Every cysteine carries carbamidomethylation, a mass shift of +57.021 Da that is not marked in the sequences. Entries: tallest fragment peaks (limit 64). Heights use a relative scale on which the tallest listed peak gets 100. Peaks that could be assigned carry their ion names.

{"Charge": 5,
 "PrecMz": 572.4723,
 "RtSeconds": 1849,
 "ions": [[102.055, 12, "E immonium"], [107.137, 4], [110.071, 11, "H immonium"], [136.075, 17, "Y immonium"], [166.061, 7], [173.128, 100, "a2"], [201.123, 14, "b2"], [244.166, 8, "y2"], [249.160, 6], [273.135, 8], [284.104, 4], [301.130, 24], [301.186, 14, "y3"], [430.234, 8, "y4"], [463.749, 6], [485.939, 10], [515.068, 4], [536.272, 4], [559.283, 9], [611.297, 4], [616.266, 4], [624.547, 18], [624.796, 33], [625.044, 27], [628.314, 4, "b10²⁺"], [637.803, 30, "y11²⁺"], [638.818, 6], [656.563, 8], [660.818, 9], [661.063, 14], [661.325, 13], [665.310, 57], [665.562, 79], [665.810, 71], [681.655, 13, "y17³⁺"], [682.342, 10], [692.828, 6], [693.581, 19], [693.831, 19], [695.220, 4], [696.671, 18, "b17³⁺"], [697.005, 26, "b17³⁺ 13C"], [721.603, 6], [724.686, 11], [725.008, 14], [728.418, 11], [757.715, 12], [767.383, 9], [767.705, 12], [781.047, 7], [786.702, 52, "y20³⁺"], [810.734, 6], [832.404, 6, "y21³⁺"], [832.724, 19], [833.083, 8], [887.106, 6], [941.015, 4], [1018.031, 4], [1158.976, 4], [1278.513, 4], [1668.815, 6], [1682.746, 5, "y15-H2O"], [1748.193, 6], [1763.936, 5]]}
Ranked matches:
1. SLYHSVEWRPAEEPRSYPDEEGPK (highly likely)
PTMs: none
Error: -2.0 ppm
Share of listed intensity explained: 35%
Backbone bonds with an ion: 10 of 23
Source protein: Procollagen galactosyltransferase 1 (COLGALT1, Q8NBJ5)
Residues: 110-133
Observed mass: 2857.325 Da
Stretches of unproven order: S1-L2, S5-E7, W8-P10, A11-E13, P14-Y17, P18-E20, P23-K24

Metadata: The specimen is from Homo sapiens. Proteins were digested with trypsin. Fragmentation: HCD.